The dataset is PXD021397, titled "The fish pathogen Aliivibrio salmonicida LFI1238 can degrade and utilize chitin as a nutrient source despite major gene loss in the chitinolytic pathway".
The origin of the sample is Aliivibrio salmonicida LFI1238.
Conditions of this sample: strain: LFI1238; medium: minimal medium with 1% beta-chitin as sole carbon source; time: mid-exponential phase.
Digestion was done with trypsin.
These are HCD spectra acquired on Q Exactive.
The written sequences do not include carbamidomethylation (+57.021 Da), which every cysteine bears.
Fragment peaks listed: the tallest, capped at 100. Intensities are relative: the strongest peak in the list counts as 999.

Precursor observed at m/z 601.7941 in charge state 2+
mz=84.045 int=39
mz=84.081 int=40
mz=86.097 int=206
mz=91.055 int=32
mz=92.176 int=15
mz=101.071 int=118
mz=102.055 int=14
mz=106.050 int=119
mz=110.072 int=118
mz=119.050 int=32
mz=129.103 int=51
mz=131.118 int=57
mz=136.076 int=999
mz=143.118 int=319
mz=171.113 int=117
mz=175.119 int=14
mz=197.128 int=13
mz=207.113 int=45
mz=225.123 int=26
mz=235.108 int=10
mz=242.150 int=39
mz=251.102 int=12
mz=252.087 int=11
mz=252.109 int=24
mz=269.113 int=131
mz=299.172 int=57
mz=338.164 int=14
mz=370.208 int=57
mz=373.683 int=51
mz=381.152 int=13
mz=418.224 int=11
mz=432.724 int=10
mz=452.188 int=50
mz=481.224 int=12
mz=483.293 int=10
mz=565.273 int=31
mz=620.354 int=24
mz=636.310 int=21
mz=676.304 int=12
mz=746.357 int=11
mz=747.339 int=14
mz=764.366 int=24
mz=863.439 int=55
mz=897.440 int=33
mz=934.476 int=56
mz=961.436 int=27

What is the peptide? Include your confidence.
AVQAIHNEAYS
Estimated probability: 99%
Runners-up: none

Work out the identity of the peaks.
84.045 E-H2O immonium | 86.097 L/I immonium | 101.071 Q immonium | 102.055 E immonium | 106.050 y1 | 110.072 H immonium | 136.076 Y immonium | 143.118 a2 | 171.113 b2 | 207.113 internal AY-CO | 235.108 internal AY | 251.102 y2-H2O | 252.109 internal HN | 269.113 y2 | 299.172 b3 | 370.208 b4 | 381.152 internal HNE | 452.188 internal HNEA | 483.293 b5 | 620.354 b6 | 863.439 b8 | 934.476 b9

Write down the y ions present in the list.
y1 and y2.

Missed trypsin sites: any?
It has none.

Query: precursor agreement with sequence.
The computed m/z is 601.7937; the error is therefore +0.7 ppm.

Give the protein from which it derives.
asparagine synthase (glutamine-hydrolyzing) (asnB, B6EHL2), residues 545 to 555.